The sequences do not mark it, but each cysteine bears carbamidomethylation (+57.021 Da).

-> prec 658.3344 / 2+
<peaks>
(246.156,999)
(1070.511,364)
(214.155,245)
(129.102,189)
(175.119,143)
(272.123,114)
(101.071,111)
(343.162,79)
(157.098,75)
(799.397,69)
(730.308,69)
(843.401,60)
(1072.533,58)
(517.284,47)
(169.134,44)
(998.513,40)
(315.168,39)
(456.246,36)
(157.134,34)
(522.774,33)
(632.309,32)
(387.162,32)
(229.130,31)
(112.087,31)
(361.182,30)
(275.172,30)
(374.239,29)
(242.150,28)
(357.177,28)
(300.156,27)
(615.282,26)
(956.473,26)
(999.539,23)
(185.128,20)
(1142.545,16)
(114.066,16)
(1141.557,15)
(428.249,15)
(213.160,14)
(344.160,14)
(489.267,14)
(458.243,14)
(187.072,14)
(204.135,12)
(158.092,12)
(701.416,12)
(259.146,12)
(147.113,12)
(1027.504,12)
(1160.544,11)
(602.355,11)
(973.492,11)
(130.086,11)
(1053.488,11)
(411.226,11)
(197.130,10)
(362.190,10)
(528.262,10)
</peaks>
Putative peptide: GVDALLDDRDAR
Certainty: 0.99
Mods: none
Monoisotopic mass: 1314.6528 Da
Precursor mass error: +1.1 ppm
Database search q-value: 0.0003
Protein's organism: Helicobacter pylori
Ion assignments:
imm R-NH3 112.087
a2 129.102
b2 157.098
internal AL-CO 157.134
y1-NH3 158.092
y1 175.119
internal AL 185.128
internal DA 187.072
y2-NH3 229.130
y2 246.156
b3 272.123
internal DAL 300.156
a4 315.168
b4 343.162
y3-NH3 344.160
y3 361.182
internal DDR 387.162
a5 428.249
b5 456.246
y4 517.284
y9²⁺ 522.774
y5-NH3 615.282
y5 632.309
y6-NH3 730.308
y7-NH3 843.401
y8-NH3 956.473
y8 973.492
y9-NH3 1027.504
b10-NH3 1053.488
b10 1070.511
b11 1141.557
y10-NH3 1142.545

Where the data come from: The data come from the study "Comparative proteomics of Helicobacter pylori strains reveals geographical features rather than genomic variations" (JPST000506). Recorded for this sample: organism: Helicobacter pylori. Enzyme used for proteolysis: trypsin.